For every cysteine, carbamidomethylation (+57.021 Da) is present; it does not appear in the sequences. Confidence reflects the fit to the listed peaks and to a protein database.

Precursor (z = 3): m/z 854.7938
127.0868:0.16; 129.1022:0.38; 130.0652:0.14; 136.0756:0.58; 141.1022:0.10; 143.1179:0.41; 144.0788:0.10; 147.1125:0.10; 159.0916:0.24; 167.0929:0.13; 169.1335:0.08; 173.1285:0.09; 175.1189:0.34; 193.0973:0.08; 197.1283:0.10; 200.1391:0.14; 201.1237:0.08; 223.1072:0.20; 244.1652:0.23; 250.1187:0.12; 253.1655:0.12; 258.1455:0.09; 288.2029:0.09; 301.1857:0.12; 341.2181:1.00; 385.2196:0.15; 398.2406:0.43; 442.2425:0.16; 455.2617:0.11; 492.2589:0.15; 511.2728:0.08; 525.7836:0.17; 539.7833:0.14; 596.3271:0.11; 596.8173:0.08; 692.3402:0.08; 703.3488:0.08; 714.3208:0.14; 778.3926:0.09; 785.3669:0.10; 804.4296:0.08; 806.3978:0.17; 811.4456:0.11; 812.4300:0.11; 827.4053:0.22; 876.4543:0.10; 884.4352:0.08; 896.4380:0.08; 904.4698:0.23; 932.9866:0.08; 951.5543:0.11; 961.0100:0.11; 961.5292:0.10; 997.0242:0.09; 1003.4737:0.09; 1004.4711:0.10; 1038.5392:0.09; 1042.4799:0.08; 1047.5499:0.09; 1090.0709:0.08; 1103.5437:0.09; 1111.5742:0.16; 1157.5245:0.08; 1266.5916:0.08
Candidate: LRDK[Glutaryl]QWHLEGSFPVLATEPPK
How sure: 0.50
Measured neutral mass: 2561.360 Da
Fragment matches:
  127.0868 b2-17^2
  129.1022 y1-18
  147.1125 y1
  159.0916 immonium W
  244.1652 y2
  253.1655 b2-17
  341.2181 y3
  385.2196 b3
  539.7833 b7^2
  596.3271 b8^2
  806.3978 b12^2
  811.4456 y15^2
  904.4698 b14^2
  951.5543 y9
  961.0100 b15^2
  1038.5392 b17-17^2
  1111.5742 b18^2

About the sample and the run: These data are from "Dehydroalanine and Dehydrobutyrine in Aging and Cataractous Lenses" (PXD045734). The sample was sourced from Homo sapiens. Cleaved with trypsin. Precursors were fragmented using HCD; instrument: Q Exactive.